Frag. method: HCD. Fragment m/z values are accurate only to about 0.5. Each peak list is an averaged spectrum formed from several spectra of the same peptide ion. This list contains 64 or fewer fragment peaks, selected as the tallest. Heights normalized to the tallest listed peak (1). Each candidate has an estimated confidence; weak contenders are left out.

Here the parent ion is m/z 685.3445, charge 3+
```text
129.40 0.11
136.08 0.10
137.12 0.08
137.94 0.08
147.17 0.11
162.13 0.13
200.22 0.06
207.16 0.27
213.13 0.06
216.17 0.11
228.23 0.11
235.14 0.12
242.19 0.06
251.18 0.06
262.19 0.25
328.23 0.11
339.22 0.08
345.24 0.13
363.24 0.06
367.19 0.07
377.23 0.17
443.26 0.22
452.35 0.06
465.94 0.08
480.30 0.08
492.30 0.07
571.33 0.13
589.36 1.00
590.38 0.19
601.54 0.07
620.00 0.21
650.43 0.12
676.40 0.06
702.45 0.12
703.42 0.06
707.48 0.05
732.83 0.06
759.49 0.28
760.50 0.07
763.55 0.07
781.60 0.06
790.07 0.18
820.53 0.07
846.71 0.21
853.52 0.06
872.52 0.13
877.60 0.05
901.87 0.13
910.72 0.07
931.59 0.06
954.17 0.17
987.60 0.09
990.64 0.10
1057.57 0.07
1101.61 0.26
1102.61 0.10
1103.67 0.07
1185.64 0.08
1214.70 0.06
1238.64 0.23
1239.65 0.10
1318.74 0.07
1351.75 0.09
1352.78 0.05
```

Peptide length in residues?
18 residues in total.

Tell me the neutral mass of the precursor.
2053.012 Da, found by subtracting 1.00728 from the m/z and multiplying the difference by 3.

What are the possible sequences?
1. FSQINLLHNDLGLPDDDK	99%

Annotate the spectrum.
147.17 y1, 207.16 a2, 235.14 b2, 262.19 y2, 345.24 b3-H2O, 363.24 b3, 377.23 y3, 492.30 y4, 571.33 y5-H2O, 589.36 y5, 620.00 y11^2, 676.40 y12^2, 702.45 y6, 759.49 y7, 760.50 y7 13C, 790.07 y14^2, 846.71 y15^2, 872.52 y8, 910.72 y16^2, 954.17 y17^2, 987.60 y9, 1101.61 y10, 1102.61 y10 13C, 1238.64 y11, 1239.65 y11 13C, 1351.75 y12, 1352.78 b12

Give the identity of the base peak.
For m/z 589.36, the assignment is y5: the last 5 residues (PDDDK), charge 1+.

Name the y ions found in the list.
y1, y2, y3, y4, y5, y6, y7, y8, y9, y10, y11, y12, y14, y15, y16 and y17.

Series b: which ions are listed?
b2, b3 and b12.